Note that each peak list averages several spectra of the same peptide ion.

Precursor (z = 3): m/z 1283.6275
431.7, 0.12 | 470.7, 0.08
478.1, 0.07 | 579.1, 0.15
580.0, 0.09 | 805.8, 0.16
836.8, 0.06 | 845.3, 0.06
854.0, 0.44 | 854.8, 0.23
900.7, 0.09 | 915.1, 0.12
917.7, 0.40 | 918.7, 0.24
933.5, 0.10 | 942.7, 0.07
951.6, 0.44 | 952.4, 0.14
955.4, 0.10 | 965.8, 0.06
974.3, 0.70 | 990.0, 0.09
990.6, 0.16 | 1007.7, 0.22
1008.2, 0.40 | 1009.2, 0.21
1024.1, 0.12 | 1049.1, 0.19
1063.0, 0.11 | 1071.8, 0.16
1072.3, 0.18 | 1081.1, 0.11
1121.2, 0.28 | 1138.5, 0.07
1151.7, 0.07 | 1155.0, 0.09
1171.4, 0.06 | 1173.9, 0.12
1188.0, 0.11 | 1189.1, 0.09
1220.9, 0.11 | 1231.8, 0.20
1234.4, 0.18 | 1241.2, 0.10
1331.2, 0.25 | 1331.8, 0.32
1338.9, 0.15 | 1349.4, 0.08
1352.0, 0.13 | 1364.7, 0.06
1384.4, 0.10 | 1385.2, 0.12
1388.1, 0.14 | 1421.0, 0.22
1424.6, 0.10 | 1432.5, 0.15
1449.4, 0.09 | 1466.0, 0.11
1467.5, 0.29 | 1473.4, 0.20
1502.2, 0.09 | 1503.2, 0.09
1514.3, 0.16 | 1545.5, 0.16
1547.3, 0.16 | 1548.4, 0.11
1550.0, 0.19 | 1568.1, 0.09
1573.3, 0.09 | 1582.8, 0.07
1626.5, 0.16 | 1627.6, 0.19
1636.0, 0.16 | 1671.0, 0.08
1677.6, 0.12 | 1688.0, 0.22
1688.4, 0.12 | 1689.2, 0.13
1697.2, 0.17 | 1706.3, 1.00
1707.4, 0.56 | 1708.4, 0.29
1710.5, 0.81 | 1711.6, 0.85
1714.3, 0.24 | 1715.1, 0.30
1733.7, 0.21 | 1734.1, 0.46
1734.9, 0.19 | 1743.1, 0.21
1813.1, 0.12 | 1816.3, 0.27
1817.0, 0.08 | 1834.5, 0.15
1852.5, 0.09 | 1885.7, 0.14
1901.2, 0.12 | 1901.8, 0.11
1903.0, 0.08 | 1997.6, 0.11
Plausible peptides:
1. GTGNVPASAC[Carbamidomethyl]SSVAQDADNVLQPIM[Oxidation]DLLDSNLTLFAK: confident
Modified residues: carbamidomethylation on C10 and oxidation on M25
Molecular formula: C163H266N44O59S2
Calculated monoisotopic mass: 3847.8608 Da
Intensity explained: 40%
Explained peaks: 478.1: y4, 579.1: y5, 1008.2: y9, 1121.2: y10, 1234.4: y11, 1349.4: y12, 854.0: y15++, 917.7: y16++, 974.3: y17++, 1024.1: y18++, 1081.1: y19++, 1138.5: y20++, 1173.9: y21++, 1231.8: y22++, 1331.2: y24++, 1467.5: y27++, 1582.8: y29++, 1710.5: y32++, 1817.0: y34++, 915.1: b10, 1573.3: b17, 1688.4: b18, 951.6: b20++, 1007.7: b21++, 1364.7: b27++, 1421.0: b28++, 1636.0: b32++, 1743.1: b34++, 1816.3: b35++, 1171.4: b13-NH3, 1733.7: b34-H2O++, 1071.8: b22++ or y19-H2O++, 1626.5: y30++ or b32-H2O++, 1009.2: y9 13C

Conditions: Source organism: Rattus norvegicus. Ions fragmented via CID. The fragment scans are low resolution (about ±0.5 m/z).